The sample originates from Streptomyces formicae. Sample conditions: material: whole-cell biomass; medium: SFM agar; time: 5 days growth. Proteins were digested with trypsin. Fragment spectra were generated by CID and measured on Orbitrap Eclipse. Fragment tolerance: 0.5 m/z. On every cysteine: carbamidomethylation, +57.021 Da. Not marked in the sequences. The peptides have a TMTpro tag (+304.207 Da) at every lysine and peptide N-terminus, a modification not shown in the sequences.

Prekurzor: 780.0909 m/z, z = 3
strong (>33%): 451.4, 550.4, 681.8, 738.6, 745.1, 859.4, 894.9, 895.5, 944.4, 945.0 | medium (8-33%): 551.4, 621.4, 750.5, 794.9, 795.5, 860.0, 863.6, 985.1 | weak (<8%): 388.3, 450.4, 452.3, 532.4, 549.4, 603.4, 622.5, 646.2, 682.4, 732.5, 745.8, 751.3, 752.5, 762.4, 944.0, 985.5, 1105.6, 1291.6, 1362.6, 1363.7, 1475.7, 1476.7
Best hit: GGYSYDSAWAIIEAVK (secure, 99%)
Matched intensity: 73%
Bond coverage: 8 of 15
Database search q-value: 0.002
Species: Streptomyces formicae
Measured neutral mass: 2337.251 Da
Specificity: one end was not made by the enzyme
Order not fixed by the main ion series: G1-A8
Fragment matches: 451.4 (y1), 452.3 (y1 isotope), 532.4 (y2-H2O), 550.4 (y2), 551.4 (y2 isotope), 603.4 (y3-H2O), 621.4 (y3), 622.5 (y3 isotope), 646.2 (b9 2+), 681.8 (b10 2+), 732.5 (y4-H2O), 738.6 (b11 2+), 745.1 (y11-H2O 2+), 750.5 (y4), 751.3 (y4 isotope), 794.9 (b12 2+), 859.4 (b13 2+), 863.6 (y5), 894.9 (b14 2+), 944.4 (b15 2+), 1105.6 (b8), 1291.6 (b9), 1362.6 (b10), 1363.7 (b10 isotope), 1475.7 (b11), 1476.7 (b11 isotope)